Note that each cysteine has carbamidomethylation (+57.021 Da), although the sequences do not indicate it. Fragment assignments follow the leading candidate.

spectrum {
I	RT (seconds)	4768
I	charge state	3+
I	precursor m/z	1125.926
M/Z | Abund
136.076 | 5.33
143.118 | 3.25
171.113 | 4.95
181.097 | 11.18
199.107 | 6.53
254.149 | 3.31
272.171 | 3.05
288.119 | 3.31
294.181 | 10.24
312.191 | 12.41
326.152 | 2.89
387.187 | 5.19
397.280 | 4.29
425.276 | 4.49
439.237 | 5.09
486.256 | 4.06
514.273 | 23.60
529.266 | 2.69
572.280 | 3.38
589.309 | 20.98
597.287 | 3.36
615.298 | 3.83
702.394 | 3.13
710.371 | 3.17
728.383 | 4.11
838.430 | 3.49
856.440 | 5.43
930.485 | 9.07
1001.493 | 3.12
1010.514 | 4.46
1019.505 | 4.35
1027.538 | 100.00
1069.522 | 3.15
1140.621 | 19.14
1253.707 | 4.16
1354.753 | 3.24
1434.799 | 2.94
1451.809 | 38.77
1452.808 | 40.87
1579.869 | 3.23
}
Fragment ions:
136.076	imm. Y
143.118	internal-LG-CO
171.113	internal-LG
181.097	internal-PT-H2O
199.107	internal-PT
254.149	b3-H2O
288.119	internal-TEG
294.181	internal-PTI-H2O
312.191	internal-PTI
326.152	internal-PPM
387.187	b4
425.276	internal-PTII
439.237	internal-IPPM
486.256	b5
514.273	y9²⁺
572.280	y5-NH3
589.309	y5
597.287	b6-H2O
615.298	b6
702.394	y6
710.371	b7-H2O
728.383	b7
838.430	b9-H2O
856.440	b9
930.485	y8
1001.493	b10-H2O
1010.514	y9-NH3
1019.505	b10
1027.538	y9
1140.621	y10
1253.707	y11
1354.753	y12
1451.809	y13
1452.808	y13 M+1
1579.869	y14
Peptide: GTLDVELGAYLTYTEGLQPTIIPPMIPGPYR, 0.98
Formula: C156H243N35O46S
Matched intensity: 96%
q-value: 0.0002
Measured neutral mass: 3374.756 Da
Stretches of unproven order: G1-D4, G8-A9, L11-L17, P24-M25, P27-R31

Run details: Cleaved with trypsin. Note that the data were acquired on Orbitrap Exploris 480 with HCD fragmentation.